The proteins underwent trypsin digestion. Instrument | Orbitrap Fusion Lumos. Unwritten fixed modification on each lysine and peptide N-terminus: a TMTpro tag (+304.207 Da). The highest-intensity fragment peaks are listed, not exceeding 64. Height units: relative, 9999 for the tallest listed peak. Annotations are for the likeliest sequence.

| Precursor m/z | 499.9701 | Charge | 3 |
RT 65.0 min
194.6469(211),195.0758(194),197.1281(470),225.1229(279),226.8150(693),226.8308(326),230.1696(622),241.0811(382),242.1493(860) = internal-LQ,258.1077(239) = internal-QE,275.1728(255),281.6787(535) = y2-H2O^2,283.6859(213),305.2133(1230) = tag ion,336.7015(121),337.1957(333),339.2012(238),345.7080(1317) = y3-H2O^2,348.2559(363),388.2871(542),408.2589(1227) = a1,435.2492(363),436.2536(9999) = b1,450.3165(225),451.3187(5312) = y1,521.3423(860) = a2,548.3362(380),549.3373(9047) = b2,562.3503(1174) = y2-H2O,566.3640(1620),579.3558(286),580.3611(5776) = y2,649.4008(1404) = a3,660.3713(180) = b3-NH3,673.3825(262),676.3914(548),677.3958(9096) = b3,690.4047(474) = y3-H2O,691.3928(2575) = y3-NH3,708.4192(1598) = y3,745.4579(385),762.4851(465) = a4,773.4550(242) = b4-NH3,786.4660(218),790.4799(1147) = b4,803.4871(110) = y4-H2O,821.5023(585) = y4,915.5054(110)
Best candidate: MLQLQEK (confident, 99%)
Chemical formula: C54[13C]14H118N12[15N]4O18S
Backbone bonds with an ion: 6 of 6
Precursor neutral mass: 1496.888 Da
Residues the ladder does not order: none